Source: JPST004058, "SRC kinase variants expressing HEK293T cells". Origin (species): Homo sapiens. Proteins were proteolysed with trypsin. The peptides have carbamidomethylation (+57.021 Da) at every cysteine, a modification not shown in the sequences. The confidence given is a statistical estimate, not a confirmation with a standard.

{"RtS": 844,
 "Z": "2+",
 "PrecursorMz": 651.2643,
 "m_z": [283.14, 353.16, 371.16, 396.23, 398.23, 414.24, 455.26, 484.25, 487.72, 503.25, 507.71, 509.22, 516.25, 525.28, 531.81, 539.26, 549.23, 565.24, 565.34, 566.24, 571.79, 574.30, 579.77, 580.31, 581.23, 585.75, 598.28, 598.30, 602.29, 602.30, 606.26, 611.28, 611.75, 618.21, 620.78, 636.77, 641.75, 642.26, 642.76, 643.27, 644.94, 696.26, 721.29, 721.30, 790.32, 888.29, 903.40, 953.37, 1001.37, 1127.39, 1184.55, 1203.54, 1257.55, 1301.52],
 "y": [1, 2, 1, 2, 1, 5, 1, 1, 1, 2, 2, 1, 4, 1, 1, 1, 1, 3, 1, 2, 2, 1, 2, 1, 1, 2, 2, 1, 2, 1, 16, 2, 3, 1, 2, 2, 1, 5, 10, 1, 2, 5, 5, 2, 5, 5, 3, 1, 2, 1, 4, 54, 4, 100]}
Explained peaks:
509.22 y4
606.26 y5 +P
721.29 y6 +D
888.29 y7 +S(ph)
1001.37 y8 +L
565.24 y9²⁺ +K
414.24 b4
581.23 b5 +S(ph)
696.26 b6 +D
1127.39 b10
790.32 y7-H3PO4
903.40 y8-H3PO4
516.25 y9-H3PO4²⁺
283.14 b3-H2O
396.23 b4-H2O
598.28 b6-H3PO4
642.26 precursor-H2O²⁺
642.76 precursor-NH3²⁺
1301.52 precursor
Hits:
  GDKLS(ph)DPCSSR (99%)
Modified residues: phosphorylation on S5; Calculated mass: 1300.5119 Da; Error: +1.7 ppm; Explained intensity: 61%; Bond coverage: 7 of 10; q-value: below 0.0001; Protein match: NK-tumor recognition protein (NKTR, P30414); Residues whose order the peaks leave open: G1-D2, C8-S10